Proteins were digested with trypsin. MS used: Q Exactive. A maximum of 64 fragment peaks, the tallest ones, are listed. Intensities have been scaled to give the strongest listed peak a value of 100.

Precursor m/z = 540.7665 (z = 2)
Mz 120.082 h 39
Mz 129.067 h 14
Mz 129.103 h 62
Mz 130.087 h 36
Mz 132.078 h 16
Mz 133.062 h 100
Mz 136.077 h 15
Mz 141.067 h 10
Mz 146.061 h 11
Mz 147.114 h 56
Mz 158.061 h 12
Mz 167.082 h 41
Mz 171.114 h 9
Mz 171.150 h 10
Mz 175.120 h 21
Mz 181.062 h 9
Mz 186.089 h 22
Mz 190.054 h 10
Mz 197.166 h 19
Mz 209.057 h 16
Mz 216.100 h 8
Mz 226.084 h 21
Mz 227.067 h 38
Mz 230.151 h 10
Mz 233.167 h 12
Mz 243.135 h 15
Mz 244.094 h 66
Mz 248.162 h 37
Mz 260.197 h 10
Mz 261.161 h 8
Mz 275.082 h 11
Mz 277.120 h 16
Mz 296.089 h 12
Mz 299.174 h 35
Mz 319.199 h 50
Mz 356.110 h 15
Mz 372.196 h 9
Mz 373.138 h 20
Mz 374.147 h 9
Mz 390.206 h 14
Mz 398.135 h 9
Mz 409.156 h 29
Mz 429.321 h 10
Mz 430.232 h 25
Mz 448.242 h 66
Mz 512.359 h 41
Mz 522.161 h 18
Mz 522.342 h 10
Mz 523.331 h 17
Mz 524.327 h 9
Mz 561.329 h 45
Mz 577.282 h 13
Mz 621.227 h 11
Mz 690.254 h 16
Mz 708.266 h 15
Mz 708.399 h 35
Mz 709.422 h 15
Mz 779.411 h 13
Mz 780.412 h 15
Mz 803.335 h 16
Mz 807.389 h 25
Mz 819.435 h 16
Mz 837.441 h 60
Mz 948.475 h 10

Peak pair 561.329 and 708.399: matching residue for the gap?
The residue mass of phenylalanine (F) is 147.068, which matches the gap of 147.070.

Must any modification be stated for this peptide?
Negative.

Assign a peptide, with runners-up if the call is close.
DQEFIEATK
Probability: 99%
Lower-ranked matches: n/a

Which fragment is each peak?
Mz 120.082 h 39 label Imm-F
Mz 129.067 h 14 label ?
Mz 129.103 h 62 label y1-18
Mz 130.087 h 36 label y1-17
Mz 132.078 h 16 label ?
Mz 133.062 h 100 label ?
Mz 136.077 h 15 label ?
Mz 141.067 h 10 label ?
Mz 146.061 h 11 label ?
Mz 147.114 h 56 label y1
Mz 158.061 h 12 label ?
Mz 167.082 h 41 label ?
Mz 171.114 h 9 label ?
Mz 171.150 h 10 label ?
Mz 175.120 h 21 label ?
Mz 181.062 h 9 label ?
Mz 186.089 h 22 label ?
Mz 190.054 h 10 label ?
Mz 197.166 h 19 label ?
Mz 209.057 h 16 label ?
Mz 216.100 h 8 label a2
Mz 226.084 h 21 label b2-18
Mz 227.067 h 38 label b2-17
Mz 230.151 h 10 label y2-18
Mz 233.167 h 12 label internal FI-28
Mz 243.135 h 15 label internal IE
Mz 244.094 h 66 label b2
Mz 248.162 h 37 label y2
Mz 260.197 h 10 label ?
Mz 261.161 h 8 label internal FI
Mz 275.082 h 11 label ?
Mz 277.120 h 16 label internal EF
Mz 296.089 h 12 label ?
Mz 299.174 h 35 label ?
Mz 319.199 h 50 label y3
Mz 356.110 h 15 label b3-17
Mz 372.196 h 9 label internal EFI-18
Mz 373.138 h 20 label b3
Mz 374.147 h 9 label ?
Mz 390.206 h 14 label internal EFI
Mz 398.135 h 9 label ?
Mz 409.156 h 29 label ?
Mz 429.321 h 10 label ?
Mz 430.232 h 25 label y4-18
Mz 448.242 h 66 label y4
Mz 512.359 h 41 label ?
Mz 522.161 h 18 label ?
Mz 522.342 h 10 label ?
Mz 523.331 h 17 label ?
Mz 524.327 h 9 label ?
Mz 561.329 h 45 label y5
Mz 577.282 h 13 label ?
Mz 621.227 h 11 label ?
Mz 690.254 h 16 label ?
Mz 708.266 h 15 label ?
Mz 708.399 h 35 label y6
Mz 709.422 h 15 label ?
Mz 779.411 h 13 label ?
Mz 780.412 h 15 label ?
Mz 803.335 h 16 label ?
Mz 807.389 h 25 label ?
Mz 819.435 h 16 label y7-18
Mz 837.441 h 60 label y7
Mz 948.475 h 10 label y8-17